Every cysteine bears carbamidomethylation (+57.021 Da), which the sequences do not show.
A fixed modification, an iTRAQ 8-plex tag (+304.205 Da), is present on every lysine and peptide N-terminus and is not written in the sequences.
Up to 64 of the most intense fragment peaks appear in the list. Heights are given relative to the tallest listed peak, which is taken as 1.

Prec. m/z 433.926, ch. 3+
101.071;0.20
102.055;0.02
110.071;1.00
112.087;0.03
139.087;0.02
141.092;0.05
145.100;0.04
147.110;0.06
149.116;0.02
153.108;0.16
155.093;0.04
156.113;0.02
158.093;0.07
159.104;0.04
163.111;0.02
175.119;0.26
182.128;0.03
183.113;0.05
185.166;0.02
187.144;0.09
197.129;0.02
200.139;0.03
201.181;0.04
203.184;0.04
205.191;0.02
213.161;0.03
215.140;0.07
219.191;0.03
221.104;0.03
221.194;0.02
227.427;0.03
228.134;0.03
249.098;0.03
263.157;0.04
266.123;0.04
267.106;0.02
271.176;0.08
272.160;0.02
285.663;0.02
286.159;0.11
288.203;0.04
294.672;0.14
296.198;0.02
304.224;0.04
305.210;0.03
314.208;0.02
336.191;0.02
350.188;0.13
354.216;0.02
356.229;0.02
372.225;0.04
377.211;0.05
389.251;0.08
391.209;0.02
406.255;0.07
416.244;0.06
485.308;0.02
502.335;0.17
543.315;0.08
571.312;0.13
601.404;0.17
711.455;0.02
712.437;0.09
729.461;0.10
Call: EHQVLTLR
P(correct): 99%
Monoisotopic mass: 1298.7613 Da
Share of listed intensity explained: 72%
Precursor neutral mass: 1298.756 Da
Fragment ions: imm H (110.071), y1 (175.119), imm Q (101.071), y5 (601.404), y4 (502.335), b2 (571.312), b3^2+ (350.188), b2^2+ (286.159), y6 (729.461), int LT-CO (187.144), y6-NH3 (712.437), y3 (389.251), a2 (543.315), y2-NH3 (271.176), y1-NH3 (158.093), int LT (215.140), y2 (288.203), y3-NH3 (372.225), int HQ (266.123), intact tag (305.210), int QV-CO (200.139), int VL (213.161), imm R-NH3 (112.087), int QV (228.134), int VLT (314.208), y6-H2O^2+ (356.229), int LT-H2O (197.129), int VLT-H2O (296.198), y4-NH3 (485.308), imm E (102.055), b4-NH3^2+ (391.209), int VL-CO (185.166), y6-H2O (711.455)

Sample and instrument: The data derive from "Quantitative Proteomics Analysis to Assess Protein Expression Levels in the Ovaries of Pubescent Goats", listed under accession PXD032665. The sample was prepared from Capra hircus. Protein cleavage by trypsin. Run on Q Exactive HF.